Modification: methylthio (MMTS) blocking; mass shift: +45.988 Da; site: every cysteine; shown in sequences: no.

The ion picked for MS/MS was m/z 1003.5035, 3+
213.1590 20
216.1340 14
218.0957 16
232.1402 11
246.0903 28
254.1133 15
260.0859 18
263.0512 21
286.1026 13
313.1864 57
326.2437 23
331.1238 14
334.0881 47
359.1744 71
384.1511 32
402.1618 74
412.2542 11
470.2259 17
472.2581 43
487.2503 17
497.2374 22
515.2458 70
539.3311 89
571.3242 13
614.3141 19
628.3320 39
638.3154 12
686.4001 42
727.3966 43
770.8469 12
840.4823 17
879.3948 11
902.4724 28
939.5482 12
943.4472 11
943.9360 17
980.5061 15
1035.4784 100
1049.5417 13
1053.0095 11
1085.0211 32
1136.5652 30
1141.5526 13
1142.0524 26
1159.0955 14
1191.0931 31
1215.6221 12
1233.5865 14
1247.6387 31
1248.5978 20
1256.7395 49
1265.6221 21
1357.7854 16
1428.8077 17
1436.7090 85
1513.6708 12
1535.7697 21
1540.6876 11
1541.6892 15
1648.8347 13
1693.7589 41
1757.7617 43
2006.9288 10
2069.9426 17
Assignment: SGDAAIIVLVPSKPM[Oxidation]CVESFSEFPPLGR
Reliability: 99%
Runners-up: nothing close
Intensity explained: 62%
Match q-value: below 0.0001
Identified fragments: 213.1590 (internal IV); 216.1340 (internal SK); 232.1402 (y2); 260.0859 (b3); 313.1864 (internal PSK); 326.2437 (internal IIV); 331.1238 (b4); 384.1511 (b5-H2O); 402.1618 (b5); 412.2542 (internal VPSK); 487.2503 (a6); 497.2374 (b6-H2O); 515.2458 (b6); 539.3311 (y5); 628.3320 (b7); 686.4001 (y6); 727.3966 (b8); 840.4823 (b9); 879.3948 (y15++); 902.4724 (y8); 939.5482 (b10); 943.4472 (y16++); 1035.4784 (y18++); 1049.5417 (y9); 1053.0095 (y19-CH4SO++); 1085.0211 (y19++); 1136.5652 (y10); 1141.5526 (y20++); 1142.0524 (y20++ 13C); 1159.0955 (y21-CH4SO++); 1191.0931 (y21++); 1247.6387 (y22++); 1248.5978 (y11-NH3); 1265.6221 (y11); 1513.6708 (y13); 1757.7617 (y15); 2069.9426 (y18)

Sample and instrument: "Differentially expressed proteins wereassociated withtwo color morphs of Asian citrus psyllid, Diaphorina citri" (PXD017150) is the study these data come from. Species of origin: Diaphorina citri. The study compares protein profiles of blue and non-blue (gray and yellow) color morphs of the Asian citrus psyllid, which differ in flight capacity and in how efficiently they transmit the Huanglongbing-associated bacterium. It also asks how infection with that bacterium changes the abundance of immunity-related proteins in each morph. Digestion was done with trypsin. Instrument = Q Exactive.